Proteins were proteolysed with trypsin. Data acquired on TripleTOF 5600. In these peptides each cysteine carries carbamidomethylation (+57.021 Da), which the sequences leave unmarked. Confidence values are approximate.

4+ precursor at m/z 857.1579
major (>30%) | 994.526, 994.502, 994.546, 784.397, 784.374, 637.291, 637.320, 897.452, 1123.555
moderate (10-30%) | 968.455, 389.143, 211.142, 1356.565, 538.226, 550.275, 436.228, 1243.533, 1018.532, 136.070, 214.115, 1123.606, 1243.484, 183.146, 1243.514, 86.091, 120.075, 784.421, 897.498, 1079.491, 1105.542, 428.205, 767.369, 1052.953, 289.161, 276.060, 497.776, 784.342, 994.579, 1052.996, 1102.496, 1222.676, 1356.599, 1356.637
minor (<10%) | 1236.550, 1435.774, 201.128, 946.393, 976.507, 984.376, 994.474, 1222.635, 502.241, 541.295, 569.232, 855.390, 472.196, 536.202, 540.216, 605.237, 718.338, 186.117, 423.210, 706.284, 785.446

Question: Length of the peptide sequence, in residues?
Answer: It contains 29 residues.

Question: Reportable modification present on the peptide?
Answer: No, there is none to report.

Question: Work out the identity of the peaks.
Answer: 289.161 is y3, 423.210 is b3, 436.228 is y4, 536.202 is YQED internal, 538.226 is b4, 550.275 is y5, 784.374 is y7, 897.452 is y8, 946.393 is b15^2, 968.455 is b8, 976.507 is y9-H2O, 994.502 is y9, 1052.953 is b17^2, 1102.496 is b18^2, 1105.542 is y10-H2O, 1123.555 is y10, 1222.635 is y11, 1243.484 is b10, 1356.565 is b11

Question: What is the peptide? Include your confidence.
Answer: MKYDTSELCDIYQEDVNVVEPLFSNFGGR
Estimated confidence: 99%
Lower-ranked matches: none close

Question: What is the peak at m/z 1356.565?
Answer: The peak at m/z 1356.565 is the ion b11, which here means the first 11 residues (MKYDTSELCDI), charge 1+.

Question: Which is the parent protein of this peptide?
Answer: Regulator of ribonuclease activity A (rraA, P0A8R2), residues 1 to 29.

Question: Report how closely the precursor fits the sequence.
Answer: The expected m/z is 857.1471, making the error +12.6 ppm.

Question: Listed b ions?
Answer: b3, b4, b8, b10, b11, b15, b17 and b18.